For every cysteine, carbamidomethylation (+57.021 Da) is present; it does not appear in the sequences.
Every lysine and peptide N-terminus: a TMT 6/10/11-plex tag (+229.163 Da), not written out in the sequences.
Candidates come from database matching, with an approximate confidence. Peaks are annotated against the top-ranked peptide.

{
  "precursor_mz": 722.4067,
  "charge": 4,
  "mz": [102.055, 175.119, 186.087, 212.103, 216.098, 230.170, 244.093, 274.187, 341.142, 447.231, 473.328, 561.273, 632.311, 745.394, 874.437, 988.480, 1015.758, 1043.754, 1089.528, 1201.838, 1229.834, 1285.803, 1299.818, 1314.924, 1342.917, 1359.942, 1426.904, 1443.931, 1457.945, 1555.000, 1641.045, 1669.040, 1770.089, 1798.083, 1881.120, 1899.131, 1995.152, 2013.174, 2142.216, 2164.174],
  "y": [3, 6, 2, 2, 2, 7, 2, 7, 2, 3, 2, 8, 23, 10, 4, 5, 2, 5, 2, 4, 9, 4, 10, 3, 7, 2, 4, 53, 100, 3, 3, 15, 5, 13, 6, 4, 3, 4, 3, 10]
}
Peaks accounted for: [(102.055, "imm E"), (175.119, "y1"), (186.087, "int. AN"), (212.103, "int. PN"), (216.098, "int. TN"), (230.170, "whole tag"), (244.093, "int. NE"), (341.142, "int. PNE"), (447.231, "y4"), (561.273, "y5"), (632.311, "y6"), (745.394, "y7"), (874.437, "y8"), (988.480, "y9"), (1015.758, "a3"), (1043.754, "b3"), (1089.528, "y10"), (1201.838, "a4"), (1229.834, "b4"), (1314.924, "a5"), (1342.917, "b5"), (1457.945, "b6"), (1555.000, "b7"), (1641.045, "a8"), (1669.040, "b8"), (1770.089, "a9"), (1798.083, "b9"), (1881.120, "b10-H2O"), (1899.131, "b10"), (1995.152, "b11-H2O"), (2013.174, "b11"), (2142.216, "b12")]
Sequence: KKVWLDPNETNEIANANSR (0.99)
Molecular formula: C118[13C]12H211N32[15N]3O38
Mass error: +0.3 ppm
Share of listed intensity explained: 75%
Measured neutral mass: 2885.598 Da

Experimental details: Sample origin: Homo sapiens. Conditions of this sample: material: esophageal biopsy; multiplexed: Barrett's esophagus, paired adjacent normal and non-Barrett's control biopsies. Digestion enzyme: trypsin. For these measurements the instrument was Q Exactive HF-X. Note that fragments of known charge are reported as if singly charged.